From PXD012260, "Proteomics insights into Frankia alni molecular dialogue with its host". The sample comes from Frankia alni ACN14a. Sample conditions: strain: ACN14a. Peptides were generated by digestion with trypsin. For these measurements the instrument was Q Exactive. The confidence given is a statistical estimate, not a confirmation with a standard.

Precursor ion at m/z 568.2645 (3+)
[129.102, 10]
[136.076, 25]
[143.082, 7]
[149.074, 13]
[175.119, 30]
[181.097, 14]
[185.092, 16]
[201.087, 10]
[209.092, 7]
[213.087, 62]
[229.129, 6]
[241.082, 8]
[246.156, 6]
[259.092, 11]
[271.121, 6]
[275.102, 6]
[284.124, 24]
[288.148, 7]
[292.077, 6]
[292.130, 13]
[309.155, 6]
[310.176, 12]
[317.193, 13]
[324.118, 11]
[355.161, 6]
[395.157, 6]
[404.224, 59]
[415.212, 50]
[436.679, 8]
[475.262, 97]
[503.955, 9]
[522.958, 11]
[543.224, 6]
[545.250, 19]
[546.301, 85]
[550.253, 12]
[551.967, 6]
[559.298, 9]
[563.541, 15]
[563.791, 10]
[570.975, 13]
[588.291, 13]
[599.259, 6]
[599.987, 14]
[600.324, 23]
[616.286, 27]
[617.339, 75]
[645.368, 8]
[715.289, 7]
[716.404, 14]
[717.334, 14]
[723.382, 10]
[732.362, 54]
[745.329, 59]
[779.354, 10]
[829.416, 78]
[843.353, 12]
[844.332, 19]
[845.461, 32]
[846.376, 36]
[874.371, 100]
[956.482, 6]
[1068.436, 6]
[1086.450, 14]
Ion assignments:
y1	175.12
y2	246.16
y3	317.19
y4	404.22
y5	475.26
y6	546.30
y7	617.34
y8	732.36
y9	829.42
y9++	415.21
b2	288.15
b4	545.25
b5	616.29
b6	745.33
b7	874.37
b9	1086.45
y2-NH3	229.13
b2-NH3	271.12
b5-NH3	599.26
b9-H2O	1068.44
a5	588.29
a6	717.33
a7	846.38
int AA	143.08
int PD-CO	185.09
int AE	201.09
int PD	213.09
int EE-H2O	241.08
int EE	259.09
int PDA	284.12
int PDAA	355.16
Sequence: MREQAEEPDAAASAAR (0.99)
PTMs: none; Calculated mass: 1701.7740 Da; Error: -1.4 ppm; Matched intensity: 72%; Cleavages seen: 13 of 15; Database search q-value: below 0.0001; Organism: Frankia alni; Measured neutral mass: 1701.772 Da; Order not shown by the fragments: M1-R2, E3-Q4